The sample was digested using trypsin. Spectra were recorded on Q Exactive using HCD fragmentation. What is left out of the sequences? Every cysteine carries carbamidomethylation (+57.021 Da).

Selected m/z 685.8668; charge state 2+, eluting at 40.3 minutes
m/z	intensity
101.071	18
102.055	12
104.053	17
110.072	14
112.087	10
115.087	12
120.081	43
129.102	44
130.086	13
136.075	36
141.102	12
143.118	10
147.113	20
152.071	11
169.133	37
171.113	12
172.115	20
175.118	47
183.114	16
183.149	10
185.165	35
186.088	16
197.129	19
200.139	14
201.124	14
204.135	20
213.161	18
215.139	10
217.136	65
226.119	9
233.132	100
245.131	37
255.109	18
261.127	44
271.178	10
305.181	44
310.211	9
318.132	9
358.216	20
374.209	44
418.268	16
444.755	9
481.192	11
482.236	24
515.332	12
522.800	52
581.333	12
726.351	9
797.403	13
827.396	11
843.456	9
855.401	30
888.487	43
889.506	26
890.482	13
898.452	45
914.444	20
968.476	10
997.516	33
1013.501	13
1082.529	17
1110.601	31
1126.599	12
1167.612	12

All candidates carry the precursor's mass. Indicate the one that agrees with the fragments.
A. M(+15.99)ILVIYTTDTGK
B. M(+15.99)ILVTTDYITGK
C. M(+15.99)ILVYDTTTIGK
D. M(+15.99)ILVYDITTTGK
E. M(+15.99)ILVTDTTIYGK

Choice B, M(+15.99)ILVTTDYITGK. How many b and y ions match? 9 for A, 12 for B, 9 for C, 9 for D and 10 for E.

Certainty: 99%
Ions assigned:
- a(2), 233.132
- y(8), 898.452
- b(2), 261.127
- y(1)-H2O, 129.102
- b(3), 374.209
- y(3), 305.181
- immonium Y, 136.075
- y(9), 997.516
- y(10), 1110.601
- y(1), 147.113
- y(2), 204.135
- b(2)-CH4SO, 197.129
- immonium M, 104.053
- y(4), 418.268
- y(1)-NH3, 130.086
- y(7), 797.403
- y(5), 581.333
- b(10), 1167.612
- int TTDY, 481.192
- b(3)-CH4SO, 310.211
- int TTD, 318.132